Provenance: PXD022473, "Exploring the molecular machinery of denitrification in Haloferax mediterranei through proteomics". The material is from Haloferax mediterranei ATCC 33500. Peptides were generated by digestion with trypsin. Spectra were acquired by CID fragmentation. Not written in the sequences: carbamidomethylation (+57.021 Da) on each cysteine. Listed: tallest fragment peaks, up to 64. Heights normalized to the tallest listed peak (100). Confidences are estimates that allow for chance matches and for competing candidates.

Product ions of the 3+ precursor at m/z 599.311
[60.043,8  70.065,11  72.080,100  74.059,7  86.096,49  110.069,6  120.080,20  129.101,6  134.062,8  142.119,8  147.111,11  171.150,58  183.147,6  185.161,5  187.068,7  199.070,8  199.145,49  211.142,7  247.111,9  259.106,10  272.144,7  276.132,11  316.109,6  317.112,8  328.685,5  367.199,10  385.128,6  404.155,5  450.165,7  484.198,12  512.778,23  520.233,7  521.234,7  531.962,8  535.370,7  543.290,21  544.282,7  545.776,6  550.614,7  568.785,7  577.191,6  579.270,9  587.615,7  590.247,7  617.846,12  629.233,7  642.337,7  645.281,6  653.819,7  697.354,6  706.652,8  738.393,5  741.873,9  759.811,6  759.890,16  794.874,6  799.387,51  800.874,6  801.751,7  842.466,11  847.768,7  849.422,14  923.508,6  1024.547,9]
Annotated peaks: 60.043 imm(S) | 70.065 imm(P) | 72.080 imm(V) | 74.059 y1++ | 86.096 imm(L/I) | 120.080 imm(F) | 129.101 y1-H2O | 147.111 y1 | 171.150 a2 | 187.068 int DA | 199.145 b2 | 316.109 int DAE | 367.199 y3 | 579.270 y5 | 697.354 y12-H2O++ | 741.873 y13++ | 799.387 y14++
Assignment: VVDAESVFELKPDYGK
Probability correct: 90%
Modifications: none | Calculated monoisotopic mass: 1794.9040 Da | Bond coverage: 5 of 15 | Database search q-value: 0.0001 | Source protein: Acyl-CoA carboxylase subunit beta (HFX_1513, I3R4R0) | Protein's organism: Haloferax mediterranei | Neutral mass: 1794.911 Da | Order not shown by the fragments: A4-K11, P12-D13, Y14-G15